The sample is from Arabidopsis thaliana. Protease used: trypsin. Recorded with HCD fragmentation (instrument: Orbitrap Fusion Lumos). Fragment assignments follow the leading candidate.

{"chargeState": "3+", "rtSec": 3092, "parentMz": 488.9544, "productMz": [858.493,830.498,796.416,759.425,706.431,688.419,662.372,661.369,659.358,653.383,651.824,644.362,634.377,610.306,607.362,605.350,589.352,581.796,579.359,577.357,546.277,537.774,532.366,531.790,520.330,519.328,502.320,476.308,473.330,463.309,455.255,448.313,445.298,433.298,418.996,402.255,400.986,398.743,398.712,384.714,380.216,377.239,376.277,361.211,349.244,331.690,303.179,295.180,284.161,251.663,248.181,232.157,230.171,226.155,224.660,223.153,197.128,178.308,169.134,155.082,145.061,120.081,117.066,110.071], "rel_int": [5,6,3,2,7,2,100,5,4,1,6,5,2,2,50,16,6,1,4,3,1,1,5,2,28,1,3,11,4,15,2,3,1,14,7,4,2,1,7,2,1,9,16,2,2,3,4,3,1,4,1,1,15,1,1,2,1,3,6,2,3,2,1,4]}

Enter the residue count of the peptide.
10 residues.

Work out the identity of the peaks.
y1 +K[TMT6plex]: 376.277
y2 +S: 463.309
y2(2+): 232.157
y3 +G: 520.330
y4 +S: 607.362
y5 +V: 706.431
b1 +[TMT6plex]-F: 377.239
b2 +V: 476.308
b3 +E: 605.350
b4 +G: 662.372
b5 +P: 759.425
b6 +V: 858.493
y2-H2O: 445.298
y2-H2O(2+): 223.153
y3-H2O: 502.320
y3-H2O(2+): 251.663
y4-H2O: 589.352
y4-H2O(2+): 295.180
y5-H2O: 688.419
b4-H2O: 644.362
a1: 349.244
a2: 448.313
a3: 577.357
a4: 634.377
a6: 830.498
internal SG-CO: 117.066
internal SG: 145.061
internal GP: 155.082
internal PV-CO: 169.134
internal PV: 197.128
internal PVS: 284.161
imm(F): 120.081
tag ion: 230.171

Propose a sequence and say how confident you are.
[TMT6plex]-FVEGPVSGSK[TMT6plex]
Est. probability: 99%
Other contenders: none